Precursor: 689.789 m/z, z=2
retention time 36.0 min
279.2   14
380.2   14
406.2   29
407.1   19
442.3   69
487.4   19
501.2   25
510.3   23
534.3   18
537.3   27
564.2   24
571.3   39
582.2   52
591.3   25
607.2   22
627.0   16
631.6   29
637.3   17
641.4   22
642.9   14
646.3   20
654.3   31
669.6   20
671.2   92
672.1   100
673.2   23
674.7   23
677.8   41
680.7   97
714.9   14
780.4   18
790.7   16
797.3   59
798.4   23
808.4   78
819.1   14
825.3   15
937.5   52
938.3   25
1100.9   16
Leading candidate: SDSYEILEYME (very likely)
Mods: none; Theoretical neutral mass: 1377.5646 Da; Intensity explained: 43%; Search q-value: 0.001; Protein match: Uncharacterized protein (B2M23_09970, A0AAC9W2M8); Protein positions: 111-121; Taxon: Eubacterium limosum; Order not shown by the fragments: S1-E5, M10-E11
Fragment annotation: 279.2: y2+ | 442.3: y3+ | 571.3: y4+ | 797.3: y6+ | 582.2: b5+ | 808.4: b7+ | 937.5: b8+ | 564.2: b5-H2O+ | 780.4: a7+ | 680.7: precursor-H2O++ | 798.4: y6+ isotope | 938.3: b8+ isotope

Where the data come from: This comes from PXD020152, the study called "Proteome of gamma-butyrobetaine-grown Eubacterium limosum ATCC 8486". The material is from Eubacterium limosum. The sample: strain: ATCC 8486; genome: CP019962.1; material: cells; treatment: gamma-butyrobetaine as growth substrate; dose: 50 mM; medium: defined anaerobic low salt medium. The proteins were cleaved with trypsin. Acquisition was done on Orbitrap Fusion. Fragment m/z values are accurate only to about 0.5.